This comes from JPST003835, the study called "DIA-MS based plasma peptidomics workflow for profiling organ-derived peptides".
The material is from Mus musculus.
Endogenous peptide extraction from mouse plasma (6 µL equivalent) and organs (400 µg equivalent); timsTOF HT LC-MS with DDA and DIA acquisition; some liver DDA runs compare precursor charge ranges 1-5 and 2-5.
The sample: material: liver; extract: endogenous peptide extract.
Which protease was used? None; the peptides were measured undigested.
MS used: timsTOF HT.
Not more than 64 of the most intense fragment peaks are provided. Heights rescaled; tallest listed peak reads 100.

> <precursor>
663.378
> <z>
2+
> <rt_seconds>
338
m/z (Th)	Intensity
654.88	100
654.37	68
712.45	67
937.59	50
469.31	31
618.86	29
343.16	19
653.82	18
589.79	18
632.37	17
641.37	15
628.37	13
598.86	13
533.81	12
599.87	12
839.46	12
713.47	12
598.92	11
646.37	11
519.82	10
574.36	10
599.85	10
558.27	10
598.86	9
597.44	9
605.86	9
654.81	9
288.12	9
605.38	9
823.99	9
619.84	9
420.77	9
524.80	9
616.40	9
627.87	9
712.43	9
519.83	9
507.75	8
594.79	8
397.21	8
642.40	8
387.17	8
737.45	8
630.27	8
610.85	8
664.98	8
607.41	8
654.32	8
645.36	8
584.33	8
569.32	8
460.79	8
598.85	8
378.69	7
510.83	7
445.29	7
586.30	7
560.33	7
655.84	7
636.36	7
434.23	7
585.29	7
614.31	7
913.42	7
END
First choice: EGTTPKPKRAAVA
Match confidence: near certain, 99%
PTMs: none | Formula: C57H100N18O18 | Bond coverage: 9 of 12 | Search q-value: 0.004 | Source protein: Large ribosomal subunit protein eL37 (Rpl37, Q9D823) | Position in protein: 80-92 | Taxon: Mus musculus | Neutral mass: 1324.741 Da | Residues whose order the peaks leave open: G2-T3, P7-K8, R9-A10
Peak assignments:
288.12: b3
420.77: y8²⁺
460.79: y9-NH3²⁺
469.31: y9²⁺
510.83: y10-H2O²⁺
519.82: y10²⁺
524.80: b10-H2O²⁺
533.81: b10²⁺
560.33: b11-H2O²⁺
569.32: b11²⁺
598.86: y12²⁺
607.41: internal PKPKR
614.31: b6
618.86: b12²⁺
654.37: precursor-H2O²⁺
654.88: precursor-NH3²⁺
712.45: y7
839.46: b8
937.59: y9